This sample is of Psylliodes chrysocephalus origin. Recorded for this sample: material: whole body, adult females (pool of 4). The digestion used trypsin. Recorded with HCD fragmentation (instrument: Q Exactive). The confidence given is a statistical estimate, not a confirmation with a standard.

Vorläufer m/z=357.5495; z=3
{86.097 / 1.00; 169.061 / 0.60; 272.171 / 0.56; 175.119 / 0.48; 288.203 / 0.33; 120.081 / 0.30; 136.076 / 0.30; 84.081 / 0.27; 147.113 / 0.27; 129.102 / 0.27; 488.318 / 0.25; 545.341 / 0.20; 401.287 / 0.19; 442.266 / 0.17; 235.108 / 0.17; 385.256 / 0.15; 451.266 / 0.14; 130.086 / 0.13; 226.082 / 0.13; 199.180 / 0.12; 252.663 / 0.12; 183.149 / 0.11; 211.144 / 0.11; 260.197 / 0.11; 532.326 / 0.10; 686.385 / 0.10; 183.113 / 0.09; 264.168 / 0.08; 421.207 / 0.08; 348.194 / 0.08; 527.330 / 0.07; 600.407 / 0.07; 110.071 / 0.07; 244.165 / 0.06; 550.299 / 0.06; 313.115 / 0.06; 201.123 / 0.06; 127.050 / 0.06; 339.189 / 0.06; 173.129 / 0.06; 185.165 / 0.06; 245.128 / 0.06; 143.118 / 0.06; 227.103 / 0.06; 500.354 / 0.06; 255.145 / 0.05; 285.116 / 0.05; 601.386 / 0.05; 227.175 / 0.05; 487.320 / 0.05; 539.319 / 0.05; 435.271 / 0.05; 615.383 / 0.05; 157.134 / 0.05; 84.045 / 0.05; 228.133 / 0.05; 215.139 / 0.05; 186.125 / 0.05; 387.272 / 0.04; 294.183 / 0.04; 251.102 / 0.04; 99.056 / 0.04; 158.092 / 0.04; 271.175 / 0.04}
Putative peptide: KIEAPFIPR (99%)
Formula: C51H83N13O12
Mass error: -1.6 ppm
Backbone bonds with an ion: 5 of 8
Species: Psylliodes chrysocephalus
Neutral mass: 1069.627 Da
Order taken from the database: K1-A4
Explained peaks:
{86.097 / 1.00 = immonium L/I; 169.061 / 0.60 = ?; 272.171 / 0.56 = y2; 175.119 / 0.48 = y1; 288.203 / 0.33 = ?; 120.081 / 0.30 = immonium F; 136.076 / 0.30 = ?; 84.081 / 0.27 = immonium K-NH3; 147.113 / 0.27 = ?; 129.102 / 0.27 = ?; 488.318 / 0.25 = ?; 545.341 / 0.20 = ?; 401.287 / 0.19 = ?; 442.266 / 0.17 = b4; 235.108 / 0.17 = ?; 385.256 / 0.15 = y3; 451.266 / 0.14 = ?; 130.086 / 0.13 = ?; 226.082 / 0.13 = ?; 199.180 / 0.12 = ?; 252.663 / 0.12 = ?; 183.149 / 0.11 = ?; 211.144 / 0.11 = ?; 260.197 / 0.11 = ?; 532.326 / 0.10 = y4; 686.385 / 0.10 = b6; 183.113 / 0.09 = ?; 264.168 / 0.08 = ?; 421.207 / 0.08 = ?; 348.194 / 0.08 = ?; 527.330 / 0.07 = ?; 600.407 / 0.07 = ?; 110.071 / 0.07 = ?; 244.165 / 0.06 = ?; 550.299 / 0.06 = ?; 313.115 / 0.06 = ?; 201.123 / 0.06 = ?; 127.050 / 0.06 = ?; 339.189 / 0.06 = ?; 173.129 / 0.06 = ?; 185.165 / 0.06 = ?; 245.128 / 0.06 = ?; 143.118 / 0.06 = ?; 227.103 / 0.06 = ?; 500.354 / 0.06 = ?; 255.145 / 0.05 = y2-NH3; 285.116 / 0.05 = ?; 601.386 / 0.05 = ?; 227.175 / 0.05 = ?; 487.320 / 0.05 = ?; 539.319 / 0.05 = b5; 435.271 / 0.05 = ?; 615.383 / 0.05 = ?; 157.134 / 0.05 = ?; 84.045 / 0.05 = immonium E-H2O; 228.133 / 0.05 = ?; 215.139 / 0.05 = ?; 186.125 / 0.05 = ?; 387.272 / 0.04 = ?; 294.183 / 0.04 = ?; 251.102 / 0.04 = ?; 99.056 / 0.04 = ?; 158.092 / 0.04 = y1-NH3; 271.175 / 0.04 = ?}